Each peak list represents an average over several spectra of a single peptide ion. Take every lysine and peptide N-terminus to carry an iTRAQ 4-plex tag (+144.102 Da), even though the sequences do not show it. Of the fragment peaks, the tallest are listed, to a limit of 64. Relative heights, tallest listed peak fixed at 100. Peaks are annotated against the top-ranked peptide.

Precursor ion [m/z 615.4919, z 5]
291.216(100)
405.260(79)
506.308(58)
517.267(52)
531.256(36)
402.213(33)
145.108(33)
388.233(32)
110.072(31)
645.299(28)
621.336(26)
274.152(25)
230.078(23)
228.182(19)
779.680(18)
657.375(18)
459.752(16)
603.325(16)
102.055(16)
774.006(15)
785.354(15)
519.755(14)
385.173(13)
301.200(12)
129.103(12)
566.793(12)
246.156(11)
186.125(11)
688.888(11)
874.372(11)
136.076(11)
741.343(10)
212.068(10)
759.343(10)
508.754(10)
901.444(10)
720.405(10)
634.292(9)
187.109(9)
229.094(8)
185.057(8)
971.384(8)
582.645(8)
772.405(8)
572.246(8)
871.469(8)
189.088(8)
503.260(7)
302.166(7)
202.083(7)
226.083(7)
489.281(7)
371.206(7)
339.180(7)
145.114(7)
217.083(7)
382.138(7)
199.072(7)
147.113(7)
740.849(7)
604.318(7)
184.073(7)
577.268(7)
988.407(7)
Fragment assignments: y1 +K = 291.216 | y2 +N = 405.260 | y3 +T = 506.308 | y4 +D = 621.336 | y5 +V = 720.405 | y10++ = 688.888 | b1 +E = 274.152 | b2 +Q = 402.213 | b3 +E = 531.256 | b4 +N = 645.299 | b5 +N = 759.343 | b6 +D = 874.372 | b7 +N = 988.407 | b18+++ = 785.354 | y2-NH3 = 388.233 | y3-NH3 = 489.281 | y4-H2O = 603.325 | y4-H2O++ = 302.166 | b7-NH3 = 971.384 | a1 = 246.156 | a3 = 503.260 | int. DT-CO = 189.088 | int. DT-H2O = 199.072 | int. ND-CO = 202.083 | int. DT = 217.083 | int. NN = 229.094 | int. ND = 230.078 | int. DHE = 382.138 | int. PTAD = 385.173 | E immonium = 102.055 | H immonium = 110.072 | whole tag = 145.108 | y4-H2O isotope = 604.318
Hits:
1. EQENNDNVNDHEDKPTADVDTNK [0.99]
Molecular formula: C116[13C]9H197N36[15N]3O51
Calculated mass: 3072.4234 Da
Explained intensity: 66%
Residues the ladder does not order: V8-D13, K14-D18

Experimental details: The sample material stems from Plasmodium falciparum. Spectra were acquired by HCD fragmentation.